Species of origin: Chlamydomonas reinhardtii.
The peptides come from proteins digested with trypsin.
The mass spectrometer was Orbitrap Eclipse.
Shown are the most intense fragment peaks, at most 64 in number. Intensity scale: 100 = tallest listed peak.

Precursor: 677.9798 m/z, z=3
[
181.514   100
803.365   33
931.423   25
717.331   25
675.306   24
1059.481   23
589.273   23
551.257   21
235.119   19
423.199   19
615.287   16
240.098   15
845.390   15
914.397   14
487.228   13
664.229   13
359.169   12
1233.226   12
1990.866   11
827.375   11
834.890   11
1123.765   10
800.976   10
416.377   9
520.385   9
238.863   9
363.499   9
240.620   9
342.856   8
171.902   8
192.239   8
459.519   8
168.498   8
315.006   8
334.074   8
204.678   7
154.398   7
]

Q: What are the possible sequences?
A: HPEPQQQQQQQDQEQR
Probability: 99%

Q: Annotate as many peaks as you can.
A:
803.365  y6
931.423  y7
717.331  b6
675.306  y5
1059.481  y8
589.273  b5
551.257  b9++
235.119  b2
423.199  b7++
615.287  b10++
845.390  b7
914.397  y7-NH3
487.228  b8++
359.169  b6++
827.375  b7-H2O
834.890  y13++

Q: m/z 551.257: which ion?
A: Ion b9++ is the peak at m/z 551.257: the first 9 residues (HPEPQQQQQ), charge 2+.

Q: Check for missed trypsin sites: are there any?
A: Count: 0.